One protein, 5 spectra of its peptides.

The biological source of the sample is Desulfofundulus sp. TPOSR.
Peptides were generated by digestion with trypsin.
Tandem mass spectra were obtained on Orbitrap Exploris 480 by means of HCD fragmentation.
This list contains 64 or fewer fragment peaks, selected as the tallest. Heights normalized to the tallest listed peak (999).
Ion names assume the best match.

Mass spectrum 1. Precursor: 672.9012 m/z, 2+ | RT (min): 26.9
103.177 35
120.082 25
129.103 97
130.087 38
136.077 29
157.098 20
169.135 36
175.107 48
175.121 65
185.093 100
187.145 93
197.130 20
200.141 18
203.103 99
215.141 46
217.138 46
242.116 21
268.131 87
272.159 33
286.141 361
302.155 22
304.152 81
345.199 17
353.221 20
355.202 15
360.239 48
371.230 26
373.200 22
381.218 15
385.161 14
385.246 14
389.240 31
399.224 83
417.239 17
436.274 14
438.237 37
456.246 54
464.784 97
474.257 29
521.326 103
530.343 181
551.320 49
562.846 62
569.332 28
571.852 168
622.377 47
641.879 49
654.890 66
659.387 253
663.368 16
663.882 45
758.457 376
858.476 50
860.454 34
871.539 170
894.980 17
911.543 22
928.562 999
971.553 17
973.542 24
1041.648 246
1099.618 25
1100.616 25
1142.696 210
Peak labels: 175.107 = a2, 175.121 = y1, 185.093 = b2-H2O, 187.145 = int TI-CO, 197.130 = int TI-H2O, 203.103 = b2, 215.141 = int TI, 286.141 = b3-H2O, 304.152 = b3, 360.239 = y3, 385.246 = int TIGL, 389.240 = a4, 399.224 = b4-H2O, 417.239 = b4, 436.274 = y8++, 456.246 = b5-H2O, 464.784 = y9++, 474.257 = b5, 521.326 = y10++, 530.343 = y5, 562.846 = y11-H2O++, 569.332 = b6-H2O, 571.852 = y11++, 622.377 = y12++, 659.387 = y6, 758.457 = y7, 871.539 = y8, 911.543 = y9-NH3, 928.562 = y9, 1041.648 = y10, 1142.696 = y11
Leading candidate: TTTIGLVEGLGKR
Confidence: 99%

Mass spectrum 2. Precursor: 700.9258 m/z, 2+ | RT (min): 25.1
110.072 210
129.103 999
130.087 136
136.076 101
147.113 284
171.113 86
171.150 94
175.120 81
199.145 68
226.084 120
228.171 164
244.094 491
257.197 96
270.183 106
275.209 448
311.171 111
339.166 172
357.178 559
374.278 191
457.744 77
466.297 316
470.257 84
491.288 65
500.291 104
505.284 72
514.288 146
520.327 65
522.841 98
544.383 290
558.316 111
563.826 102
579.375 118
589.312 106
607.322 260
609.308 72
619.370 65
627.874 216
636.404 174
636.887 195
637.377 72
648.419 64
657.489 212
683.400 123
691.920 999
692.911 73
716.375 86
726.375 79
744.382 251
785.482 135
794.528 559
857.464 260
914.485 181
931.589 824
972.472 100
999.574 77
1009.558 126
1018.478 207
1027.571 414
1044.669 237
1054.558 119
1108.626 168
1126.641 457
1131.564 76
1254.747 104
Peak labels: 110.072 = H immonium, 129.103 = y1-H2O, 130.087 = y1-NH3, 147.113 = y1, 171.113 = int IG, 226.084 = b2-H2O, 228.171 = int VK, 244.094 = b2, 257.197 = y2-H2O, 270.183 = int GIV, 275.209 = y2, 339.166 = b3-H2O, 357.178 = b3, 374.278 = y3, 457.744 = b8++, 466.297 = y8++, 505.284 = b9-H2O++, 514.288 = b9++, 522.841 = y9++, 544.383 = y5, 563.826 = b10++, 589.312 = b5-H2O, 607.322 = b5, 627.874 = b11++, 636.404 = y11++, 691.920 = p-H2O++, 726.375 = b6-H2O, 744.382 = b6, 794.528 = y7, 857.464 = b7, 914.485 = b8, 931.589 = y8, 999.574 = a9, 1009.558 = b9-H2O, 1027.571 = b9, 1044.669 = y9, 1108.626 = b10-H2O, 1126.641 = b10, 1254.747 = b11
Leading candidate: ENLIHHIGIVKK
Confidence: 99%

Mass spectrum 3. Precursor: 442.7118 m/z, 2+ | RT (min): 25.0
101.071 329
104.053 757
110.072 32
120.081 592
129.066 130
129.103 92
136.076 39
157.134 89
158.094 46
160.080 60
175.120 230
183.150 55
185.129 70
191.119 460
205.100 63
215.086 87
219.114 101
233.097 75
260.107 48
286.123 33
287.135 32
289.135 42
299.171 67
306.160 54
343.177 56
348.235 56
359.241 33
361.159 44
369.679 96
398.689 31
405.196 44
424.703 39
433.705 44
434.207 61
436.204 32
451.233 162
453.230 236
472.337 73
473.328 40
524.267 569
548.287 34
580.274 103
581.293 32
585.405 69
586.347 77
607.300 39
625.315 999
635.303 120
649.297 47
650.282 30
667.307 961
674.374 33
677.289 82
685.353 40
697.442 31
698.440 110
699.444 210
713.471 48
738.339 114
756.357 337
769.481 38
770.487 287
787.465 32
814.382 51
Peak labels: 101.071 = a2, 104.053 = M immonium, 120.081 = F immonium, 129.066 = b2, 158.094 = y1-NH3, 175.120 = y1, 191.119 = int AF-CO, 205.100 = int MT-CO, 215.086 = int MT-H2O, 219.114 = int AF, 233.097 = int MT, 260.107 = b3, 289.135 = y2-NH3, 306.160 = y2, 361.159 = b4, 369.679 = y6-H2O++, 405.196 = y7-H2O++, 433.705 = p-H2O++, 436.204 = y3-NH3, 453.230 = y3, 524.267 = y4, 607.300 = y5-H2O, 625.315 = y5, 738.339 = y6-H2O, 756.357 = y6
Leading candidate: GAMTAFMR
Confidence: 99%

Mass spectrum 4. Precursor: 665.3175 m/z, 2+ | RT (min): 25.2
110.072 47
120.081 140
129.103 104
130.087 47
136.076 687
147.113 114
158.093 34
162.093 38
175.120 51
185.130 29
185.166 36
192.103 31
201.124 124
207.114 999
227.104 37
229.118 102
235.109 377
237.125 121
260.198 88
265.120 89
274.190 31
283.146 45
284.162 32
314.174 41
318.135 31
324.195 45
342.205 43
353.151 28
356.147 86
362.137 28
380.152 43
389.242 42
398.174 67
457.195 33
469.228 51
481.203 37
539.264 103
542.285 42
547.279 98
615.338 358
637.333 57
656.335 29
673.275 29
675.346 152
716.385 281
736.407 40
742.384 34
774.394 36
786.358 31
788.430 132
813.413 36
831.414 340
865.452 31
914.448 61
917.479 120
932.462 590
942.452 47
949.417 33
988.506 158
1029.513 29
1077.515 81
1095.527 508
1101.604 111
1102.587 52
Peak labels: 120.081 = F immonium, 129.103 = y1-H2O, 130.087 = y1-NH3, 136.076 = Y immonium, 147.113 = y1, 207.114 = a2, 227.104 = int PE, 235.109 = b2, 237.125 = int YT-CO, 260.198 = y2, 265.120 = int YT, 356.147 = int PEE, 389.242 = y3, 398.174 = b3, 457.195 = int TPEE, 469.228 = int PEEI, 539.264 = y9-H2O++, 615.338 = y5, 716.385 = y6, 831.414 = y7, 914.448 = y8-H2O, 932.462 = y8, 1077.515 = y9-H2O, 1095.527 = y9
Leading candidate: SFYTDTPEEIK
Confidence: 99%

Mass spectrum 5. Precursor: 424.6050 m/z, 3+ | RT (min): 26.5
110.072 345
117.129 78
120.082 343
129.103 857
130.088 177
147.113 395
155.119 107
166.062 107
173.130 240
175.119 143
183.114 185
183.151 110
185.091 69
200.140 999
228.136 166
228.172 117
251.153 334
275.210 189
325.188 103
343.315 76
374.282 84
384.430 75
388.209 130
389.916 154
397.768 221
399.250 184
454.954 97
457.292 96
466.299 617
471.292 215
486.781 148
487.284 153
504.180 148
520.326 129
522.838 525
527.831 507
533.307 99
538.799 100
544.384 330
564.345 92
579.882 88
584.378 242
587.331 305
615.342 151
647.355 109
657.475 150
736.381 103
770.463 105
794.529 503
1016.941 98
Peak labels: 110.072 = H immonium, 129.103 = y1-H2O, 130.088 = y1-NH3, 147.113 = y1, 200.140 = a2, 228.136 = b2, 228.172 = int VK, 251.153 = int IH, 275.210 = y2, 374.282 = y3, 388.209 = int IHH, 397.768 = y7++, 466.299 = y8++, 522.838 = y9++, 544.384 = y5, 615.342 = b5, 657.475 = y6, 794.529 = y7
Leading candidate: NLIHHIGIVKK
Confidence: 99%

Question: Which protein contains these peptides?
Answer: Formate--tetrahydrofolate ligase (fhs, A0A1M6DXT7, Desulfofundulus thermosubterraneus).

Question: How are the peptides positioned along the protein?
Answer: TTTIGLVEGLGKR (81-93), GAMTAFMR (263-270), ENLIHHIGIVKK (387-398), NLIHHIGIVKK (388-398), SFYTDTPEEIK (409-419).

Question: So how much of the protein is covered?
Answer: Coverage 8% (44/586 residues).